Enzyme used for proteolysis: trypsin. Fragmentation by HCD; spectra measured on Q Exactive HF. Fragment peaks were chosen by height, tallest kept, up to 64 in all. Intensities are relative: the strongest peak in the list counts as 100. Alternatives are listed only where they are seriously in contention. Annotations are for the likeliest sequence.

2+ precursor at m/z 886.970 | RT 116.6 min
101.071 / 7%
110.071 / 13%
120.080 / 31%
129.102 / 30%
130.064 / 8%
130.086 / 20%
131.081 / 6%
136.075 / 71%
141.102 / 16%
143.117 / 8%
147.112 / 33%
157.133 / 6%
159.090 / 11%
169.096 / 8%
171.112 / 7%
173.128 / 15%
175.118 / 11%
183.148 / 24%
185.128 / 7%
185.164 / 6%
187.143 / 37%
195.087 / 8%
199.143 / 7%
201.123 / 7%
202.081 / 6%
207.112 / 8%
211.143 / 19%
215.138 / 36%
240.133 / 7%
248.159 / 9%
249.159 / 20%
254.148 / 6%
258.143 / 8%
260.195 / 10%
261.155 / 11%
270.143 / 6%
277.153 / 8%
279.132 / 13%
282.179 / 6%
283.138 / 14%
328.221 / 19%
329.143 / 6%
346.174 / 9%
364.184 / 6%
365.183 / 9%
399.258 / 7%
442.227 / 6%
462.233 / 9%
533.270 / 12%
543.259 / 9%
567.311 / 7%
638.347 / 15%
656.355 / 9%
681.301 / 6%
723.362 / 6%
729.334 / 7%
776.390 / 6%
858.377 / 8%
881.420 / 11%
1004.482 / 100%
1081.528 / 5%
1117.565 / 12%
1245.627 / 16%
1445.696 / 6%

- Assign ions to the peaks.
  147.112 y(1); 462.233 y(3); 533.270 y(4); 776.390 y(7); 1004.482 y(9); 1117.565 y(10); 1245.627 y(12); 1445.696 y(14); 215.138 b(2); 328.221 b(3); 399.258 b(4); 656.355 b(7); 129.102 y(1)-18; 130.086 y(1)-17; 258.143 y(2)-18; 567.311 b(6)-18; 638.347 b(7)-18; 187.143 a(2); 143.117 int. VA-28; 157.133 int. LA-28; 171.112 int. VA; 183.148 int. IP-28; 185.128 int. LA; 211.143 int. IP; 282.179 int. AIP; 329.143 int. AEGA; 543.259 int. PMGSVA; 159.090 imm W

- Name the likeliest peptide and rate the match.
  1. TLLAEGAIPMGSVAWEK, almost certain, 99%

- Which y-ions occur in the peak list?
  y1, y3, y4, y7, y9, y10, y12 and y14.

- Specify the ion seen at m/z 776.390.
  Ion y(7) is the peak at m/z 776.390: the last 7 residues (GSVAWEK), charge 1+.

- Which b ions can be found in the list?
  b2, b3, b4 and b7.

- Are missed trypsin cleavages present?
  Missed sites: 0.